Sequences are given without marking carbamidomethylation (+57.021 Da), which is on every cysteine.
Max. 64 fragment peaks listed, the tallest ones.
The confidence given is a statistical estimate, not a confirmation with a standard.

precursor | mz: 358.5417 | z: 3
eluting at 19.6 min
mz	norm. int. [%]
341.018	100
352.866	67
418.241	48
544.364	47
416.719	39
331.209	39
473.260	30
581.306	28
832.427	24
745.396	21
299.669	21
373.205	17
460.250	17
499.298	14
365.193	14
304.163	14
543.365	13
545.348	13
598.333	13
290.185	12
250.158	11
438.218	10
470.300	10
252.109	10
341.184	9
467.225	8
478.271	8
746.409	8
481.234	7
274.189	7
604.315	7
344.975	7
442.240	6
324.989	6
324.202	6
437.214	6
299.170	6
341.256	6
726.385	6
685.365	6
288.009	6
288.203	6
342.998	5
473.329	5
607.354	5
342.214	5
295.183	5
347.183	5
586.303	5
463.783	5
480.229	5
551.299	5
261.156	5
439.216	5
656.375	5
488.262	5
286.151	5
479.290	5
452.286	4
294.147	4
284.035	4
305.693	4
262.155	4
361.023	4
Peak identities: 294.15 y5-NH3 2+; 331.21 y3; 341.26 b3; 352.87 parent-NH3 3+; 416.72 y7 2+; 418.24 y4; 452.29 b4-H2O; 470.30 b4; 473.26 y8 2+; 586.30 y5-H2O; 604.32 y5; 656.38 b5; 726.39 b6-NH3; 832.43 y7
Best match: KLVEWSVGR (99%)
Molecular formula: C49H80N14O13
Theoretical neutral mass: 1072.6029 Da
Matched intensity: 34%
Cleavages seen: 6 of 8
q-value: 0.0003
Taxon: Myxococcus xanthus
Neutral mass: 1072.603 Da

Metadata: The sample derives from Myxococcus xanthus DK 1622. The sample: strain: DK1622 background; material: cells. Peptides were produced with trypsin as the protease. Instrument = Orbitrap Exploris 480; fragmentation = HCD.